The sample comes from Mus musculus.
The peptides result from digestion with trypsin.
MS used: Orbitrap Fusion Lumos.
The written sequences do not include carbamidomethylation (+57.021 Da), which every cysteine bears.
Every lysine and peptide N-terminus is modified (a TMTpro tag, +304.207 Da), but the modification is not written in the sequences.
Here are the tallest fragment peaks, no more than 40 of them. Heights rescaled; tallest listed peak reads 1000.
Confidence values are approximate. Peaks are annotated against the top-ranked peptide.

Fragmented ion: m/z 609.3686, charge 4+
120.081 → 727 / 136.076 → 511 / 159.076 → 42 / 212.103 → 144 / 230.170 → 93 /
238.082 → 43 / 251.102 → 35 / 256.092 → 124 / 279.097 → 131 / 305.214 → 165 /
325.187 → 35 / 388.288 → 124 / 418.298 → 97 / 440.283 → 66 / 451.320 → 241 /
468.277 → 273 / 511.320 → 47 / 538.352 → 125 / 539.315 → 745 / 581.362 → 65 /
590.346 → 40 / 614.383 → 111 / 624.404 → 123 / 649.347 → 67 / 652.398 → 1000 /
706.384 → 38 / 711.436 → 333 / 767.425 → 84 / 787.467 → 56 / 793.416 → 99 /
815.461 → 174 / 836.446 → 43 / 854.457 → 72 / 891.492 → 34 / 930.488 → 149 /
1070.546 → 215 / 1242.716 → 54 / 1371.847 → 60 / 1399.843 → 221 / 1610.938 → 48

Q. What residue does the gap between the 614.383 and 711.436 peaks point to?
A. A difference of 97.053 is observed; it matches proline (P), residue mass 97.053.

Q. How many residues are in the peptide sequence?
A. Its length is 13 residues.

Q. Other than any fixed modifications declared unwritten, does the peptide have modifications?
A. No reportable modification.

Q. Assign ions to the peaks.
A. y(1) 451.320 | y(2) 614.383 | y(3) 711.436 | b(1) 418.298 | b(2) 581.362 | b(3) 652.398 | b(4) 767.425 | b(5) 854.457 | b(7) 1399.843 | b(9) 1610.938 | b(5)-H2O 836.446 | a(3) 624.404 | a(7) 1371.847 | int(PN) 212.103 | int(PNI) 325.187 | Y immonium 136.076 | whole tag 305.214

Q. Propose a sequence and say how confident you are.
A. IYADSLKPNIPYK
P(correct): 99%
Also possible: none

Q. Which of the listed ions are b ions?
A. b1, b2, b3, b4, b5, b7 and b9.

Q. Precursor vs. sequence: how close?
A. Error 0.0 ppm vs. calculated m/z 609.3686.